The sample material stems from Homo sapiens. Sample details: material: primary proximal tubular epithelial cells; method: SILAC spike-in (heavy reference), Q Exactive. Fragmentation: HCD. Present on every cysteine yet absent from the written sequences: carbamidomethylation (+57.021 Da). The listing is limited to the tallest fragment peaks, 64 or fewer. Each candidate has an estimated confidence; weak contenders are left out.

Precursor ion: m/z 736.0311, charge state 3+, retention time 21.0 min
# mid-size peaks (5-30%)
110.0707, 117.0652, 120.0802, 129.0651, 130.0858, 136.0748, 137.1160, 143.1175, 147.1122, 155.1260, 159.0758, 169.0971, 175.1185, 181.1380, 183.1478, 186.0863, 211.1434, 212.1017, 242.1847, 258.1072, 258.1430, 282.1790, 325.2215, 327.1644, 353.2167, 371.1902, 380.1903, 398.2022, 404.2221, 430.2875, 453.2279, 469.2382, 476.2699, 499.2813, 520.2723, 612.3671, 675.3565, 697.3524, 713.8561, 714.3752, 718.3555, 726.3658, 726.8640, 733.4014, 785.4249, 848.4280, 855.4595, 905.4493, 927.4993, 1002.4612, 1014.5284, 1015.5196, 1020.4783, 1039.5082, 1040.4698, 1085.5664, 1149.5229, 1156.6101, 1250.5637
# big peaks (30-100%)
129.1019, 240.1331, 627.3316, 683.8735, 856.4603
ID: KLEGALGADTTEDGDEKSLEK [very strong]
Modified residues: none
Elemental formula: C91H152N24O39
Matched intensity: 32%
Neutral mass: 2205.071 Da
Ion assignments: [(147.1122, "y1+"), (476.2699, "y4+"), (733.4014, "y6+"), (848.4280, "y7+"), (905.4493, "y8+"), (453.2279, "y8++"), (1020.4783, "y9+"), (1149.5229, "y10+"), (1250.5637, "y11+"), (242.1847, "b2+"), (499.2813, "b5+"), (612.3671, "b6+"), (855.4595, "b9+"), (129.1019, "y1-H2O+"), (130.0858, "y1-NH3+"), (258.1430, "y2-H2O+"), (1002.4612, "y9-H2O+"), (353.2167, "b3-H2O+"), (520.2723, "b11-H2O++"), (258.1072, "int EGA"), (371.1902, "int LEGA")]